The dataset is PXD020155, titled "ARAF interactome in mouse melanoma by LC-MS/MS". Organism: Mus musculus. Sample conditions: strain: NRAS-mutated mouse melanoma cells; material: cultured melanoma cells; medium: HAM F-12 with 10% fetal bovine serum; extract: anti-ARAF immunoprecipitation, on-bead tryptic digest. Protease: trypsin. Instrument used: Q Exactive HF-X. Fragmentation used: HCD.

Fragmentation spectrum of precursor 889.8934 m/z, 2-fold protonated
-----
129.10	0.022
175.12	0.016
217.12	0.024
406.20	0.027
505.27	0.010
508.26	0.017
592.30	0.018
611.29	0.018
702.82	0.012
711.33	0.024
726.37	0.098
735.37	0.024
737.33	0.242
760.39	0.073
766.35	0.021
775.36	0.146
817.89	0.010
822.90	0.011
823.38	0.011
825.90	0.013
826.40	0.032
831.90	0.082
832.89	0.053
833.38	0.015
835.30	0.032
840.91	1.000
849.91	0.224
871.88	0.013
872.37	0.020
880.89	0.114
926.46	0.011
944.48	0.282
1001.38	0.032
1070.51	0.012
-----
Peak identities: 175.12 = y1 | 406.20 = y4 | 505.27 = y5 | 592.30 = y6 | 611.29 = b7 | 702.82 = y14-NH3++ | 711.33 = y14++ | 726.37 = y16-H3PO4++ | 737.33 = b9-H3PO4 | 760.39 = y8 | 766.35 = y16-H2O++ | 775.36 = y16++ | 835.30 = b9 | 840.91 = precursor-H3PO4++ | 880.89 = precursor-H2O++ | 926.46 = y10-H2O | 944.48 = y10 | 1001.38 = b11-H2O | 1070.51 = y12-H3PO4
Hits:
1) GGDGAPRGS[Phospho]PSPASVSSGR [secure]
Modified residues: phosphorylation on S9; Matched intensity: 79%; Cleavages seen: 9 of 18; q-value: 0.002; Source protein: Serine/threonine-protein kinase A-Raf (Araf, P04627); Location: 247-265; Protein's organism: Mus musculus